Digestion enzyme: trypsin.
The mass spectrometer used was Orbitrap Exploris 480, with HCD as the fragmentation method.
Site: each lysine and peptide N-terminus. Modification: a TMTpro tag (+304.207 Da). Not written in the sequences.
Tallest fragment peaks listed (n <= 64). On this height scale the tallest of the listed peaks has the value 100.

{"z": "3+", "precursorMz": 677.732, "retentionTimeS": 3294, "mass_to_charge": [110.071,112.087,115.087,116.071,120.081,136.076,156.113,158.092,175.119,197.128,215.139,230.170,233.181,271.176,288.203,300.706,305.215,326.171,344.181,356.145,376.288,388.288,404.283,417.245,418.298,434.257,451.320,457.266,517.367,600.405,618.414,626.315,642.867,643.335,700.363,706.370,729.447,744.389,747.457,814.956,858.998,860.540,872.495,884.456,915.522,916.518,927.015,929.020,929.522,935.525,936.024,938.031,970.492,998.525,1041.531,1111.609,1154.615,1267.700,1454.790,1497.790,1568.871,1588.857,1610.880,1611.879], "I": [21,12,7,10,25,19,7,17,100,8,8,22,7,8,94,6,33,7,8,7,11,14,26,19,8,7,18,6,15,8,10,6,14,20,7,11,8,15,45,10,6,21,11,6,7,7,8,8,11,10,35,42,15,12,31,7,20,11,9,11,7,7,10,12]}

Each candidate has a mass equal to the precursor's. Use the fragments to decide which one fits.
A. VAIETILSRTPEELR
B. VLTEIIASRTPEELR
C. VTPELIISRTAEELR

B, peptide VLTEIIASRTPEELR. Tally of matched b and y ions: 8 for A, 12 for B and 6 for C.

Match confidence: firm
Ions assigned: 175.119 -> y1, 288.203 -> y2, 417.245 -> y3, 643.335 -> y5, 744.389 -> y6, 642.867 -> y11^2, 404.283 -> b1, 517.367 -> b2, 618.414 -> b3, 747.457 -> b4, 860.540 -> b5, 872.495 -> b13^2, 158.092 -> y1-17, 271.176 -> y2-17, 626.315 -> y5-17, 970.492 -> y8-17, 1041.531 -> y9-17, 1154.615 -> y10-17, 1267.700 -> y11-17, 1497.790 -> y13-17, 1610.880 -> y14-17, 600.405 -> b3-18, 729.447 -> b4-18, 376.288 -> a1, 197.128 -> LT-18 internal, 215.139 -> LT internal, 326.171 -> LTE-18 internal, 344.181 -> LTE internal, 356.145 -> PEE internal, 457.266 -> LTEI internal, 112.087 -> imm(R-17), 305.215 -> tag ion, 1611.879 -> y14-17 iso1